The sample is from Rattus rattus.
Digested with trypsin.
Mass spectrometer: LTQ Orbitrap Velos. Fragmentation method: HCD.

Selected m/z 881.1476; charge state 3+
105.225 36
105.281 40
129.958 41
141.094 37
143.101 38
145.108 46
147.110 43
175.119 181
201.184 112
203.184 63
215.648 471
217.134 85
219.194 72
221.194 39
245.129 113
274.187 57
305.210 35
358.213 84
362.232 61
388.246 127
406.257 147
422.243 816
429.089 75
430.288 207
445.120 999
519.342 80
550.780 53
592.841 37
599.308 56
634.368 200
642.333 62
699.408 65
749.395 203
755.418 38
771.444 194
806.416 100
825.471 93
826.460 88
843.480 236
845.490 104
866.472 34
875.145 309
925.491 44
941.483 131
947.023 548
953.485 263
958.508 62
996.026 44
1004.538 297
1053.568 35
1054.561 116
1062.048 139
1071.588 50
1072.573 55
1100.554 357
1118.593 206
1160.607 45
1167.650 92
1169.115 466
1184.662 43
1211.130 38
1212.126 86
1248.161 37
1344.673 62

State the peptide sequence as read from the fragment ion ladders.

Precursor (3+) at m/z 881.1476: neutral mass 2640.421 Da.

Reading from the C-terminal end, the y series starts at water plus a proton (19.018):
y1 175.119: +156.101 = R
y2 274.187: +99.068 = V
y3 430.288: +156.101 = R
y(n) 843.480: +413.192 = unidentified residues
y(n) 958.508: +115.028 = D
y(n) 1071.588: +113.080 = L/I
Subtracting the last y ion from MH+: 1569.84 = unidentified residues

Start at 1.007 (a proton) and follow the b series from the N-terminus:
b1 406.257: +405.250 = T with the terminal +304.21
b2 519.342: +113.085 = L/I
b3 634.368: +115.026 = D
b4 749.395: +115.027 = D
b5 806.416: +57.021 = G
b6 953.485: +147.069 = F
b7 1100.554: +147.069 = F
b9 1344.673: +244.119 = a gap, perhaps F + P, or L/I + M

b 1344.673 plus y 1071.588 differs from the neutral mass plus two protons by 226.17 = maybe L/I + L/I

Result: (+304.21)-TLDDGFF[244.119 Da][226.17 Da]LD[413.192 Da]RVR, incomplete where a mass is shown. Leu and Ile weigh the same, so both are written L.

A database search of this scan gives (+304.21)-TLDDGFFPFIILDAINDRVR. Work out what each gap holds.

Gap 244.119 -> PF (244.121)
Gap 226.17 -> II (226.168)
Gap 413.192 -> AIND (413.191)
The peptide's calculated mass is 2640.422 Da.

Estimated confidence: secure
Ion assignments: 175.119 -> y1, 215.648 -> y3++, 217.134 -> internal-FP-CO, 245.129 -> internal-FP, 274.187 -> y2, 305.210 -> intact tag, 358.213 -> internal-PFI, 406.257 -> b1, 422.243 -> y7++, 430.288 -> y3, 519.342 -> b2, 592.841 -> y10++, 634.368 -> b3, 642.333 -> y5-NH3, 699.408 -> internal-PFIILD, 749.395 -> b4, 755.418 -> y6-NH3, 771.444 -> y13++, 806.416 -> b5, 825.471 -> y7-H2O, 826.460 -> y7-NH3, 843.480 -> y7, 875.145 -> precursor-H2O+++, 925.491 -> a6, 941.483 -> y8-NH3, 947.023 -> y16++, 953.485 -> b6, 958.508 -> y8, 996.026 -> y17-NH3++, 1004.538 -> y17++, 1054.561 -> y9-NH3, 1062.048 -> y18++, 1071.588 -> y9, 1072.573 -> a7, 1100.554 -> b7, 1118.593 -> y19++, 1167.650 -> y10-NH3, 1344.673 -> b9